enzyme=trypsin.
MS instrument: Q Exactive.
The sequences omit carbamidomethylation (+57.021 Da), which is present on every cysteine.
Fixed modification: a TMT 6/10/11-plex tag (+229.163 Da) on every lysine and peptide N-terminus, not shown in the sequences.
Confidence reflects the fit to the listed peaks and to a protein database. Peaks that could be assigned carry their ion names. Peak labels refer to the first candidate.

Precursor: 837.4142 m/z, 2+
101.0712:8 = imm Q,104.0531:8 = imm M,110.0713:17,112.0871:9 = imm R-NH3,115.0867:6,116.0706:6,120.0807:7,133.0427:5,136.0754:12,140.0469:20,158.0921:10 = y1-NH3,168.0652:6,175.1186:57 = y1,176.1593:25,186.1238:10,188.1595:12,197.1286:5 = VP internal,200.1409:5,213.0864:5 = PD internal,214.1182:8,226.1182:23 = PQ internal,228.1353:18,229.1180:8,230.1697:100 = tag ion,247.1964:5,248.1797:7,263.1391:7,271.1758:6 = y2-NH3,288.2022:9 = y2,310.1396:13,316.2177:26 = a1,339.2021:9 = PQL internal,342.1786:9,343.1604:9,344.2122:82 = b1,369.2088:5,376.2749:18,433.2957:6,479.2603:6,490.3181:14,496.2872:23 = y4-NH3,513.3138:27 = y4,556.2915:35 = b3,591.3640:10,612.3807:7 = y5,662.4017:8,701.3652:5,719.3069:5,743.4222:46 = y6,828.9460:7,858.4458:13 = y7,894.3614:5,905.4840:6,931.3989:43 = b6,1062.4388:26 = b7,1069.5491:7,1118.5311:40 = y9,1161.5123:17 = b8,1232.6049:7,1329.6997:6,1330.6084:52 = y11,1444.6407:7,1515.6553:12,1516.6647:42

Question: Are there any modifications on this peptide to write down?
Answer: None.

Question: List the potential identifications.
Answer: NPDMEDMVPQLR, 99%